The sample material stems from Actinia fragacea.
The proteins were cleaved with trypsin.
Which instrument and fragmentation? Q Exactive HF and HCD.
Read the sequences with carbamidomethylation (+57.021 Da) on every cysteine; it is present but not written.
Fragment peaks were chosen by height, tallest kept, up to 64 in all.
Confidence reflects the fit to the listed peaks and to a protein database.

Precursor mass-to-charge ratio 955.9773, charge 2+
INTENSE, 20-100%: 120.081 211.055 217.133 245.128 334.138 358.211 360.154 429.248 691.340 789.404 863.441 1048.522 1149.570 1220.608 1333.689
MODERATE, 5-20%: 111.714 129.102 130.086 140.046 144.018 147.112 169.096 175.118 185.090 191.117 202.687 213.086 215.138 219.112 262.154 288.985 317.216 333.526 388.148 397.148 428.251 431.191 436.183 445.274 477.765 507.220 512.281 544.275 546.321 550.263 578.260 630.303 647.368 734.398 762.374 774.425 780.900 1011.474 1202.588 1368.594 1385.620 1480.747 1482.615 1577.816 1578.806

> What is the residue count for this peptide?
A total of 18 residues.

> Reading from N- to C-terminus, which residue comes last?
K, that is, lysine.

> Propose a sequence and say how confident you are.
AFDPFLATGQESTTQGLK
Probability: 99%

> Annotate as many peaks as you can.
120.081 is Imm-F, 129.102 is y1-18, 130.086 is y1-17, 147.112 is y1, 185.090 is int(DP-28), 191.117 is a2, 213.086 is int(DP), 217.133 is int(PF-28), 219.112 is b2, 245.128 is int(PF), 317.216 is y3, 334.138 is b3, 358.211 is int(PFL), 360.154 is int(FDP), 428.251 is y4-17, 429.248 is int(PFLA), 431.191 is b4, 445.274 is y4, 507.220 is int(FDPF), 546.321 is y5, 550.263 is a5, 578.260 is b5, 647.368 is y6, 691.340 is b6, 734.398 is y7, 762.374 is b7, 780.900 is y15-17^2, 789.404 is y15^2, 1149.570 is y11, 1202.588 is y12-18, 1220.608 is y12, 1333.689 is y13, 1480.747 is y14, 1577.816 is y15, 1578.806 is y15 13C

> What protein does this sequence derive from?
Uncharacterized protein LOC116290232 (LOC116290232, A0A6P8H9G2, Actinia tenebrosa), residues 119 to 136.

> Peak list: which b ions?
b2, b3, b4, b5, b6 and b7.

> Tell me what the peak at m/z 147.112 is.
m/z 147.112 corresponds to y1, i.e. the last residue (K), charge 1+.